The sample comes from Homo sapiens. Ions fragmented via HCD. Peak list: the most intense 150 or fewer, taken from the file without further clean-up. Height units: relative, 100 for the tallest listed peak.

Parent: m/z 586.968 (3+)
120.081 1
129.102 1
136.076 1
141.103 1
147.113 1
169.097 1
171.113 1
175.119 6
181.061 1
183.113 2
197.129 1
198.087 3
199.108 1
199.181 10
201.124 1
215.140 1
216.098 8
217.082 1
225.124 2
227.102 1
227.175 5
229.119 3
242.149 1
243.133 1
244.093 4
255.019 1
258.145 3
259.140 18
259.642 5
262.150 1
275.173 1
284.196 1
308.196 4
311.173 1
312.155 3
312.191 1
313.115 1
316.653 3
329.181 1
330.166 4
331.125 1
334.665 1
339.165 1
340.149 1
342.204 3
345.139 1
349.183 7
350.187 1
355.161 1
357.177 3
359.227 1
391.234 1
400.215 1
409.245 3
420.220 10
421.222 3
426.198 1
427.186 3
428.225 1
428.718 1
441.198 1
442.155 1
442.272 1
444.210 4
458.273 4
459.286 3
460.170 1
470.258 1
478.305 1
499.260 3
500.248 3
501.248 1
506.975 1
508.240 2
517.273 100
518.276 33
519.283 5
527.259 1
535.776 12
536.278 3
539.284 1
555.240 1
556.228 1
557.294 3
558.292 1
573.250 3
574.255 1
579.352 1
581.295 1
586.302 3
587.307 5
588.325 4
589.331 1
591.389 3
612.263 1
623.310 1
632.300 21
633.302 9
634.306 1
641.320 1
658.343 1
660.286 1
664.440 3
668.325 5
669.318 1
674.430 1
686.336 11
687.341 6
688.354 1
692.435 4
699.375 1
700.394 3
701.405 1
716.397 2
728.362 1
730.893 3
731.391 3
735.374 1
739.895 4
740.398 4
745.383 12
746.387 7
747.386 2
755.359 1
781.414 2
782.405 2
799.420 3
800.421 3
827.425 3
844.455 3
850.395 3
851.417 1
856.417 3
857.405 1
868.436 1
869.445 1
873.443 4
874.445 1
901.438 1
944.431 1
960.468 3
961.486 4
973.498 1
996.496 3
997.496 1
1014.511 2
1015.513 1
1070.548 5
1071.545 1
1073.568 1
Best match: LLDQSELSQLDPASSR (prob. 0.99)
Mods: none | Calculated monoisotopic mass: 1757.8796 Da | Cleavages seen: 14 of 15 | Source protein: Reticulophagy regulator 3 (RETREG3, Q86VR2) | Location: 449-464 | Species: Homo sapiens | Stretches of unproven order: none
Ions assigned: 517.273 (y5+), 518.276 (y5+ isotope), 632.300 (y6+), 259.140 (y5++), 745.383 (y7+), 686.336 (b6+), 420.220 (y4+), 199.181 (a2+), 633.302 (y6+ isotope), 216.098 (int(QS)), 746.387 (y7+ isotope), 349.183 (y3+), 687.341 (b6+ isotope), 175.119 (y1+), 227.175 (b2+), 259.642 (y5++ isotope), 519.283 (y5+ 2nd isotope), 668.325 (b6-H2O+), 330.166 (int(SEL)), 873.443 (y8+), 444.210 (int(LDQS)), 244.093 (int(DQ)), 312.155 (int(SEL-H2O)), 198.087 (int(QS-H2O)), 500.248 (y5-NH3+), 499.260 (y5-H2O+), 342.204 (b3+), 229.119 (int(LD)), 557.294 (b5+), 357.177 (int(LDQ)), 421.222 (y4+ isotope), 316.653 (y6++), 799.420 (b7+), 960.468 (y9+), 996.496 (b9-H2O+), 856.417 (y8-NH3+), 781.414 (b7-H2O+), 1014.511 (b9+), 747.386 (y7+ 2nd isotope), 183.113 (int(LS-H2O)), 225.124 (int(EL-H2O)), 539.284 (b5-H2O+), 217.082 (int(SE)), 141.103 (int(PA-CO)), 460.170 (int(DQSE)), 1015.513 (b9+ isotope), 997.496 (b9-H2O+ isotope), 329.181 (int(LSQ)), 470.258 (b4+), 869.445 (b8-H2O+ isotope), 350.187 (y3+ isotope), 868.436 (b8-H2O+), 201.124 (int(LS)), 874.445 (y8+ isotope), 313.115 (int(DQS-H2O)), 558.292 (b5+ isotope), 634.306 (y6+ 2nd isotope), 331.125 (int(DQS)), 658.343 (a6+), 1073.568 (y10+), 311.173 (int(LSQ-H2O)), 262.150 (y2+), 169.097 (int(PA)), 242.149 (int(QL)), 501.248 (y5-NH3+ isotope), 345.139 (int(QSE)), 215.140 (int(EL-CO)), 243.133 (int(EL)), 581.295 (prec-NH3+++), 728.362 (y7-NH3+)